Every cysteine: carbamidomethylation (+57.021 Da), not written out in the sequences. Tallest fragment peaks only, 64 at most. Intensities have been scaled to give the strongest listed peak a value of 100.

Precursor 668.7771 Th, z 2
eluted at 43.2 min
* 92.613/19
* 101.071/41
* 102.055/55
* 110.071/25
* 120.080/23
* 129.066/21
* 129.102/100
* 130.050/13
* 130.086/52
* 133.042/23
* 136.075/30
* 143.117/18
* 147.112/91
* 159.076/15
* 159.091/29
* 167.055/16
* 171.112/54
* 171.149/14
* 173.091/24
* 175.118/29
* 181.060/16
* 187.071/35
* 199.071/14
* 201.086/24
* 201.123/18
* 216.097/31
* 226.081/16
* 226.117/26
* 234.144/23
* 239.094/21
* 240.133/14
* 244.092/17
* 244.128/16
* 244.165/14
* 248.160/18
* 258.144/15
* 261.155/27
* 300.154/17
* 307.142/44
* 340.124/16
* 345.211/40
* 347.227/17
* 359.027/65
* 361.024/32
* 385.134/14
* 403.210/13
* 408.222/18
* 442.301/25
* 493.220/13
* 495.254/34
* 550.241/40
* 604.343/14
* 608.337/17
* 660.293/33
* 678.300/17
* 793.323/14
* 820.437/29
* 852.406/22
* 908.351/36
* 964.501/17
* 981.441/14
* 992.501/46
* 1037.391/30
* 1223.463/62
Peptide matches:
#1 IGEEDDQGWCK (prob. 99%)
Modifications: only the fixed ones; Molecular formula: C55H81N15O22S; Precursor mass error: -0.4 ppm; Bonds covered: 10 of 10; Source protein: Protein kinase C and casein kinase substrate in neurons 2 (PACSIN2, A0A671VY08); Species: Sparus aurata
Matched peaks: 129.10 y1-H2O, 147.11 y1, 1223.46 y10, 102.06 imm E, 171.11 b2, 130.09 y1-NH3, 307.14 y2, 101.07 imm Q, 550.24 y4, 908.35 y7, 1037.39 y8, 159.09 imm W, 133.04 imm C(cam), 143.12 a2, 300.15 b3, 678.30 y5, 793.32 y6, 493.22 y3

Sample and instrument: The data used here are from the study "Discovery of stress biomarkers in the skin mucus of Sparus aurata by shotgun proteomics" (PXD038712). The biological material was derived from Sparus aurata. Skin mucus diluted, solubilised with DTT/EDTA buffer, cleaned up with a 2D clean-up kit, SP3 preparation, trypsin/LysC digestion; nanoLC C18 (50 cm) on Q Exactive, positive DDA top-10 HCD. Conditions of this sample: material: skin mucus; treatment: hypoxia. Protein cleavage by trypsin. What were the spectra measured on? Q Exactive.